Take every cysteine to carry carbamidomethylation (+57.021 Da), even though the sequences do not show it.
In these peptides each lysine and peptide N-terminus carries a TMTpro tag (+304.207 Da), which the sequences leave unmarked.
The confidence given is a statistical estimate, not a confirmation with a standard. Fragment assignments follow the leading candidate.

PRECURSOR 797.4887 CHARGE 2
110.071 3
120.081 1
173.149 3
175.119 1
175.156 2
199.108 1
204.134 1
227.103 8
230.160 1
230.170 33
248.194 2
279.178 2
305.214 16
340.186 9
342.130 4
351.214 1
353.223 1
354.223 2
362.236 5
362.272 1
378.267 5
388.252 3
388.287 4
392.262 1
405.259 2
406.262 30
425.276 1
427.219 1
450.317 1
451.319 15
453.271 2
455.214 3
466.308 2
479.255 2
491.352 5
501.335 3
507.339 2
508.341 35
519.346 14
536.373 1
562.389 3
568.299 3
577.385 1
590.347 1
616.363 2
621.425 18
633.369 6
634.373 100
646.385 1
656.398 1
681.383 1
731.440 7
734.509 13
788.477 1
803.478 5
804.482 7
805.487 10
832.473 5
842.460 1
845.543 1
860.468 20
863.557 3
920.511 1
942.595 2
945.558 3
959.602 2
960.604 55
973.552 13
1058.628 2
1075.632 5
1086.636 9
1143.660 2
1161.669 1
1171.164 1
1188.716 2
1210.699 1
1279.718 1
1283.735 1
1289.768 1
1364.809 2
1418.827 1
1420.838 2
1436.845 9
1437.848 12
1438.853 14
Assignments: y1+ +K (451.32), y2+ +G (508.34), y3+ +L (621.43), y4+ +L (734.51), y5+ +E (863.56), y6+ +P (960.60), y7+ +D (1075.63), y8+ +I (1188.72), b1+ +T (406.26), b2+ +I (519.35), b3+ +D (634.37), b5+ +PE (860.47), b6+ +L (973.55), b7+ +L (1086.64), b8+ +G (1143.66), y5-H2O+ (845.54), y6-H2O+ (942.60), b2-H2O+ (501.34), b3-H2O+ (616.36), b5-H2O+ (842.46), a1+ (378.27), a2+ (491.35), a5+ (832.47), a6+ (945.56), p-H2O++ (788.48), internal PE-CO (199.11), internal PE (227.10), internal PEL (340.19), internal DPE (342.13), internal PELL (453.27), internal IDPE (455.21), intact tag (305.21)
Leading candidate: TIDPELLGK
ID confidence: 99%
Modified residues: only the fixed ones
Calculated monoisotopic mass: 1592.9635 Da
Precursor error: -0.4 ppm
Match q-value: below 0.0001
Protein: N-acetylglucosamine-6-sulfatase (GNS, P15586)
Taxon: Homo sapiens
Observed mass: 1592.963 Da
Order not shown by the fragments: none

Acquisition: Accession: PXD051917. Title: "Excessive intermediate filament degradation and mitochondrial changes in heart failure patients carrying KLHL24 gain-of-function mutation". Species sampled: Homo sapiens. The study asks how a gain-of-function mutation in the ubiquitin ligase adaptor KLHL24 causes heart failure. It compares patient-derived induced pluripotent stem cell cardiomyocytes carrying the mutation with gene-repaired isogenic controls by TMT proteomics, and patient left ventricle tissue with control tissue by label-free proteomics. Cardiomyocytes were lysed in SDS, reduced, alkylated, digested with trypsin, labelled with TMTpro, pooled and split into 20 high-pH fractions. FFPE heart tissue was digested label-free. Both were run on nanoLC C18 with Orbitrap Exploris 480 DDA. Cleavage enzyme: trypsin. Instrument = Orbitrap Exploris 480; fragmentation = HCD.